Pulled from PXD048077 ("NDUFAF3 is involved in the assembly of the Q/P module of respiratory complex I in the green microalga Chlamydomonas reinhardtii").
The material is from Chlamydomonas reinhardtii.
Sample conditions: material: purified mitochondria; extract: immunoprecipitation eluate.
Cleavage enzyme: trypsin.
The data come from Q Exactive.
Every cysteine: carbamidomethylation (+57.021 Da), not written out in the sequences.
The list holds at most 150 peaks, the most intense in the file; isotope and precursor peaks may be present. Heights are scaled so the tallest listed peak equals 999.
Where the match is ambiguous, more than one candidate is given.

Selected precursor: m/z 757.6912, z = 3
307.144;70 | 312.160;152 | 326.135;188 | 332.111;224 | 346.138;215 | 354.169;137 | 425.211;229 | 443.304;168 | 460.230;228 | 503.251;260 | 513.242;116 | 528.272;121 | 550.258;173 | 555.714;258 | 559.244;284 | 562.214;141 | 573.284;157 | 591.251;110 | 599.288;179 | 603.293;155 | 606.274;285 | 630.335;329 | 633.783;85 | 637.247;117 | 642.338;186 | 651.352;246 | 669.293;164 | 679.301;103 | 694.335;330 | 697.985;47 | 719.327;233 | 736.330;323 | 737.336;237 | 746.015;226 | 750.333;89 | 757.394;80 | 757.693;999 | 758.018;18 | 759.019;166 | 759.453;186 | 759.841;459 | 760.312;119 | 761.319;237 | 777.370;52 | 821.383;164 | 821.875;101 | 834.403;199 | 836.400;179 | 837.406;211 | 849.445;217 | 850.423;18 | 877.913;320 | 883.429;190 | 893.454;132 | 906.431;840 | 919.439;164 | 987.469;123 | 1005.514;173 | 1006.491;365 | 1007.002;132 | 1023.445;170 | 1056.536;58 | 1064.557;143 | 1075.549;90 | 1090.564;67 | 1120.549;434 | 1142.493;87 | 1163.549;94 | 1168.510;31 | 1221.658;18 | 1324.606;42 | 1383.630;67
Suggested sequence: VCKEIGFTSEDVGLDADKCK (prob. 99%)
Modifications: only the fixed ones; Calculated mass: 2270.0559 Da; Precursor mass error: -1.8 ppm; Intensity explained: 42%; Cleavages seen: 11 of 19; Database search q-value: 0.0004; Organism: Chlamydomonas reinhardtii
Interpreted peaks:
y2 307.144
y4 550.258
y6 736.330
y7^2 425.211
y8 906.431
y9 1005.514
y9^2 503.251
y10 1120.549
y13^2 719.327
y15^2 821.383
y16^2 877.913
y18^2 1006.491
b5 630.335
b7 834.403
b11^2 633.783
y5-H2O 603.293
p^3 757.693
int(SED) 332.111
y6 isotope 737.336